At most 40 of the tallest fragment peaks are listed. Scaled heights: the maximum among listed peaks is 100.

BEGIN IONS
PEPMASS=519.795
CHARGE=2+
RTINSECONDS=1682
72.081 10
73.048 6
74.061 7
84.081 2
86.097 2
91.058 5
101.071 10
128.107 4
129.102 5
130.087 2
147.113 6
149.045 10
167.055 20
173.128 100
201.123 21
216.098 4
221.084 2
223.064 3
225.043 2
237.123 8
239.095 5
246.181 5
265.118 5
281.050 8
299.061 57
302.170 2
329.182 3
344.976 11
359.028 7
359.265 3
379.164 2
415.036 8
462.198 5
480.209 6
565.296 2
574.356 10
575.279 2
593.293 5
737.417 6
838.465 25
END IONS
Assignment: TVTYSQIVK
ID confidence: 0.99
Molecular formula: C47H79N11O15
Explained intensity: 60%
Precursor neutral mass: 1037.575 Da
Fragment annotation: imm. V = 72.081 | a1+ = 74.061 | imm. K-NH3 = 84.081 | imm. L/I = 86.097 | imm. Q = 101.071 | y1-H2O+ = 129.102 | y1-NH3+ = 130.087 | y1+ = 147.113 | a2+ = 173.128 | b2+ = 201.123 | internal SQ = 216.098 | internal TY-CO = 237.123 | y2+ = 246.181 | internal TY = 265.118 | b3+ = 302.170 | internal SQI = 329.182 | y3+ = 359.265 | internal YSQ = 379.164 | internal TYSQ = 480.209 | y5+ = 574.356 | y6+ = 737.417 | y7+ = 838.465

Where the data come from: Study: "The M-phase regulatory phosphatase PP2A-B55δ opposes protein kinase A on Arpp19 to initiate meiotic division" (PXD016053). Derived from Xenopus laevis. Proteins trypsin-digested overnight, desalted on ZipTip C18; nanoLC (50 cm PepMap C18, 98 min gradient) on Q Exactive Plus, full scan 70,000 resolution, HCD Top20 data-dependent MS/MS. Proteolytic enzyme: trypsin. The experiment used Q Exactive Plus as its mass spectrometer.